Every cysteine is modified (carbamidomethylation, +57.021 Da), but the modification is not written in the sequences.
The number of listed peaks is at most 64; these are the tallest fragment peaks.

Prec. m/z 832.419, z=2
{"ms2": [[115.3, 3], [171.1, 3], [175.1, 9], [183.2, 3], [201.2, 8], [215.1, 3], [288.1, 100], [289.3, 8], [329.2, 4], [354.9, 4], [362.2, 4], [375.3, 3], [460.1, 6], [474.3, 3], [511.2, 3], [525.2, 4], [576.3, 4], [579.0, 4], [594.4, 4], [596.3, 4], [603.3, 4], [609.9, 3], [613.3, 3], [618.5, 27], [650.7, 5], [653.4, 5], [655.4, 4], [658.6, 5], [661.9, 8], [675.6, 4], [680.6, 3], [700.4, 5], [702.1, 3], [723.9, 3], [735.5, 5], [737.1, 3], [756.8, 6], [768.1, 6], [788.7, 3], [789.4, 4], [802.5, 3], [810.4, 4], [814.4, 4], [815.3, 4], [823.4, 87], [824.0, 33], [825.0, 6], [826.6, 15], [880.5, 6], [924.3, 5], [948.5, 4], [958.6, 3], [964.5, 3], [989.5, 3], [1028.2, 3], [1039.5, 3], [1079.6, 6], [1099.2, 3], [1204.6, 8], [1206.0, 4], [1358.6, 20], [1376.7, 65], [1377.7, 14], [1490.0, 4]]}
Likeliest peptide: EAIDRDYIVEGDLR
Probability correct: 0.99
Next best: none found
Formula: C71H114N20O26
Calculated monoisotopic mass: 1662.8213 Da
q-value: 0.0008
Protein match: Small ribosomal subunit protein uS13 (rpsM, A9W4R8)
Peak assignments: 175.1 (y1 +R) | 288.1 (y2 +L) | 964.5 (y8) | 1079.6 (y9 +D) | 618.5 (y10(2+) +R) | 768.1 (y13(2+) +AID) | 201.2 (b2 +EA) | 700.4 (b6) | 1204.6 (b10) | 1376.7 (b12 +GD) | 183.2 (b2-H2O) | 958.6 (b8-H2O) | 1358.6 (b12-H2O) | 823.4 (p-H2O(2+)) | 1377.7 (b12 iso1)

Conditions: This sample is of Methylorubrum extorquens PA1 origin. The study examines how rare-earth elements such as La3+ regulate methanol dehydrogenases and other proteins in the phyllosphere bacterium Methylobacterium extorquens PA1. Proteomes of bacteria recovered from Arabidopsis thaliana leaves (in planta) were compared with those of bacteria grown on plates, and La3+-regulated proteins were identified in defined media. Experimental condition: strain: PA1; material: bacterial cells. Protein digestion was performed with trypsin. Precursors were fragmented using HCD; instrument: Orbitrap Fusion. Fragment m/z values are accurate only to about 0.5.